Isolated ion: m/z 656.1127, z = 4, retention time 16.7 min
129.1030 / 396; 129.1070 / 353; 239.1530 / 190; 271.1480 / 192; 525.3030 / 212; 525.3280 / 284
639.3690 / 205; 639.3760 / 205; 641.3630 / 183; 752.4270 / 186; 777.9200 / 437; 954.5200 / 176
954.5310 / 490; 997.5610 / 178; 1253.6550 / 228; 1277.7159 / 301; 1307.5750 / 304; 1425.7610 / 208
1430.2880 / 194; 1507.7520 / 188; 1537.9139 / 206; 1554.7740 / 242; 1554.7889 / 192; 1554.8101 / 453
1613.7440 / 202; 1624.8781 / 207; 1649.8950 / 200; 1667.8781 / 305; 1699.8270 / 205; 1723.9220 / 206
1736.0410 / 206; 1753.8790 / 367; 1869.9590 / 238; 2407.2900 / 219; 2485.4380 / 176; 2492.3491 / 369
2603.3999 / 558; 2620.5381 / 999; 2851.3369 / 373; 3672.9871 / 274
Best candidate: KAQGQKKVEELEGEITTLNHKLQ [strong]
Mods: none
Elemental formula: C113H193N33O38
Calculated mass: 2620.4184 Da
Error: +1.2 ppm
Cleavages seen: 10 of 22
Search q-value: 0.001
Protein's organism: Homo sapiens
Neutral mass: 2620.422 Da
Labelled peaks: y8 at 954.5310, b14 at 1554.8101, b14++ at 777.9200, y15 at 1753.8790, b15 at 1667.8781, b17 at 1869.9590, y11 at 1253.6550, y4 at 525.3030, b13 at 1425.7610, y14 at 1624.8781, y5 at 639.3690, b15-H2O at 1649.8950, y6 at 752.4270, b6 at 641.3630, b9 at 997.5610

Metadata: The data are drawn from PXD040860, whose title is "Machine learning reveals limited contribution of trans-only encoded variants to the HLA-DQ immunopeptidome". Source organism: Homo sapiens. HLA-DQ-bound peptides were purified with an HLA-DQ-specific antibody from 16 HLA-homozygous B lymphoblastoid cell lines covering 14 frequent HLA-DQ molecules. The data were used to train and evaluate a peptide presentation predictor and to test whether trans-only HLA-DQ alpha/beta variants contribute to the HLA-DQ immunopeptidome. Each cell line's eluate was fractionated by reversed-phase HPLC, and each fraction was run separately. Sample conditions: run type: fraction series; strain: IHW09093; material: HLA-homozygous B lymphoblastoid cells; medium: RPMI with 15% fetal bovine serum and sodium pyruvate; extract: HLA-DQ-bound peptides (SPVL3 antibody affinity eluate); fraction: RP-HPLC fraction 22. No protease was used to prepare these peptides. Tandem mass spectra were obtained on TripleTOF 5600.